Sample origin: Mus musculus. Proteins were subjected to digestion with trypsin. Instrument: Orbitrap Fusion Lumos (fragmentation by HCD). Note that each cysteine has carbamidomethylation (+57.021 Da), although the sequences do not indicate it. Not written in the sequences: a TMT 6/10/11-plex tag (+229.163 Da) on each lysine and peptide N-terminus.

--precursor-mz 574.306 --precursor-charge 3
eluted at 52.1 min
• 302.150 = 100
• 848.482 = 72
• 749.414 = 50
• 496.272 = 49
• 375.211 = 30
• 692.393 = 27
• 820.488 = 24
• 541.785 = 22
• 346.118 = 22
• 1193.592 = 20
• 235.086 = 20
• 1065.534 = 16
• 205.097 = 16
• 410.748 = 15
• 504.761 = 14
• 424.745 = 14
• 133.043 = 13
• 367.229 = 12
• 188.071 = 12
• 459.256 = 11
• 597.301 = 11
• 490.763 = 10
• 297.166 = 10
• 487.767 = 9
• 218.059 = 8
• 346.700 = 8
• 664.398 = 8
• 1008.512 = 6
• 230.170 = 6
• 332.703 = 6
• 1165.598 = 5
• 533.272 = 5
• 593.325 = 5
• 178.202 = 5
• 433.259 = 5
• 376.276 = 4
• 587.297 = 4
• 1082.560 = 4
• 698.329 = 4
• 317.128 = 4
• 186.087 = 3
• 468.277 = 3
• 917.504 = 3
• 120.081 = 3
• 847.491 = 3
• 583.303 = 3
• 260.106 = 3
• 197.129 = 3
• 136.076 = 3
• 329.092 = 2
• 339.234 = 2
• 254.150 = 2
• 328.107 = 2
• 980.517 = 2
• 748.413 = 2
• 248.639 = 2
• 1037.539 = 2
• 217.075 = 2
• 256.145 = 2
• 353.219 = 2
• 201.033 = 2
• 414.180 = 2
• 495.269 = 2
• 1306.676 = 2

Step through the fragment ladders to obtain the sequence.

Precursor record: m/z 574.306 | charge 3+ | neutral mass 1719.896 Da.

Take a proton (1.007) as the start and read the b series from the N-terminus:
b1 367.229: +366.222 = H with the terminal +229.16
b2 496.272: +129.043 = E
b3 593.325: +97.053 = P
b4 692.393: +99.068 = V
b5 749.414: +57.021 = G
b6 848.482: +99.068 = V
b7 1008.512: +160.030 = C(+57.02)
b8 1065.534: +57.022 = G
b9 1193.592: +128.058 = Q
b10 1306.676: +113.084 = L/I
Taking water and the last b ion from MH+ leaves 396.22 = unidentified residues

From these steps alone: HEPVGVCGQL[gap 396.22]. L stands for leucine or isoleucine, which have the same mass.

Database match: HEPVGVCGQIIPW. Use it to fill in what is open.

IPW weighs 396.216, for the gap of 396.22.
The peptide's calculated mass is 1719.897 Da.

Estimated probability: 0.99
Marked peaks: 133.043: Imm-C(cam), 186.087: internal GQ, 197.129: internal PV, 205.097: y(1), 218.059: internal CG, 230.170: intact tag, 248.639: b(2)++, 254.150: internal PVG, 260.106: internal VC, 297.166: b(3)++, 302.150: y(2), 317.128: internal GVC, 339.234: a(1), 346.118: internal CGQ, 346.700: b(4)++, 353.219: internal PVGV, 367.229: b(1), 375.211: b(5)++, 424.745: b(6)++, 468.277: a(2), 496.272: b(2), 504.761: b(7)++, 533.272: b(8)++, 593.325: b(3), 597.301: b(9)++, 664.398: a(4), 692.393: b(4), 749.414: b(5), 820.488: a(6), 848.482: b(6), 980.517: a(7), 1008.512: b(7), 1037.539: a(8), 1065.534: b(8), 1165.598: a(9), 1193.592: b(9), 1306.676: b(10)